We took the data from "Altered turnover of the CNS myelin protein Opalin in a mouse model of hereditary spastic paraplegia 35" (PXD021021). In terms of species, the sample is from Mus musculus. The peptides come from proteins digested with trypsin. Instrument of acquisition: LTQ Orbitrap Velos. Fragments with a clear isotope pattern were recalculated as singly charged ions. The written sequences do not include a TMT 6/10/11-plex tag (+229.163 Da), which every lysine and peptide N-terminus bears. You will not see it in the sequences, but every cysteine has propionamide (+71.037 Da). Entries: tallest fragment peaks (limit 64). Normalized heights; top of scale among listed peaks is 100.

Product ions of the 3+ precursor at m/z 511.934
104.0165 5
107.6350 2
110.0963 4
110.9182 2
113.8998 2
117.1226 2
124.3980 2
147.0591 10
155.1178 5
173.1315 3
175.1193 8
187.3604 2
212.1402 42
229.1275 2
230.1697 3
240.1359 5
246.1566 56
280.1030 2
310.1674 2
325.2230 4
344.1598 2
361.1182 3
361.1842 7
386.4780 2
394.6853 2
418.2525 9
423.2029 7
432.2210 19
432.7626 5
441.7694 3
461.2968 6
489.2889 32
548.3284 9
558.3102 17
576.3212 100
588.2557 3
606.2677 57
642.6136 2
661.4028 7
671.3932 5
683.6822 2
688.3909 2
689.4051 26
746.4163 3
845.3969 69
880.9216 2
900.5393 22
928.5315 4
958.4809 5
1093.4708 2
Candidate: TSASIGS[Dehydrated]LCADAR
Conf.: probable
Other contenders: none
Mods: dehydration on S7 | Elemental formula: C60[13C]4H109N18[15N]O22S | Calculated monoisotopic mass: 1532.7820 Da | Backbone bonds with an ion: 9 of 12 | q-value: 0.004 | Protein: Myelin proteolipid protein (Plp1, P60202) | Position in protein: 193-205 | Protein's organism: Mus musculus | Precursor neutral mass: 1532.780 Da
Annotation: 175.12 is y1, 229.13 is y2-NH3, 230.17 is whole tag, 240.14 is internal IGS[Dehydrated], 246.16 is y2, 344.16 is y3-NH3, 361.12 is internal CAD, 361.18 is y3, 418.25 is b2, 423.20 is y8^2, 432.22 is y4, 461.30 is a3, 489.29 is b3, 548.33 is a4, 558.31 is b4-H2O, 576.32 is b4, 588.26 is y5-H2O, 606.27 is y5, 671.39 is b5-H2O, 689.41 is b5, 845.40 is y8, 900.54 is a8, 928.53 is b8, 958.48 is y9